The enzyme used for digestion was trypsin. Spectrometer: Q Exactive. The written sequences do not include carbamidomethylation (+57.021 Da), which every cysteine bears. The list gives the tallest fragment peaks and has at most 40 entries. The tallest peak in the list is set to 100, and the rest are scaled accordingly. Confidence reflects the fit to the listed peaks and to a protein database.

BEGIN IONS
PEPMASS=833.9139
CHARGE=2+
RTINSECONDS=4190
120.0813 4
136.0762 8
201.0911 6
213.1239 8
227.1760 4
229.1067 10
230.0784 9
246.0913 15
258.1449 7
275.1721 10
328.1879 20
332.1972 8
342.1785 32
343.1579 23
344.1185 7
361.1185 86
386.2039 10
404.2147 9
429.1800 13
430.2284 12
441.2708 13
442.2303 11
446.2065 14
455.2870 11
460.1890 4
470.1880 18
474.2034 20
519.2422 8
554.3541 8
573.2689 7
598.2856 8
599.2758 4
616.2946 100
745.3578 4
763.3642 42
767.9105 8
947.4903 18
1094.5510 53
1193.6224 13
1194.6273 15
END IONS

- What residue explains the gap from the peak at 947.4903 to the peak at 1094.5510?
  The two peaks differ by 147.0607; this matches phenylalanine (F), residue mass 147.0684.

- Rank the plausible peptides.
  MNDLVFIAFPDEQK (99%)

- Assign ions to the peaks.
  {"616.29": "y_5", "361.12": "b_3", "1094.55": "y_9", "763.36": "y_6", "328.19": "int(DLV)", "474.20": "b_4", "947.49": "y_8", "470.19": "int(PDEQ)", "246.09": "b_2", "1194.63": "y_10 iso1", "446.21": "a_4", "1193.62": "y_10", "442.23": "int(NDLV)", "386.20": "y_3-18", "275.17": "y_2", "230.08": "int(ND)", "404.21": "y_3", "519.24": "y_4", "332.20": "int(FIA)", "598.29": "y_5-18", "258.14": "y_2-17", "573.27": "b_5", "745.36": "y_6-18", "120.08": "Imm-F"}

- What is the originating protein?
  DUF1269 domain-containing protein (BruAb2_0845, Q577E7), residues 1 to 14.

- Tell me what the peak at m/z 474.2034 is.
  The ion b_4 gives the peak at m/z 474.2034; it corresponds to the first 4 residues (MNDL), charge 1+.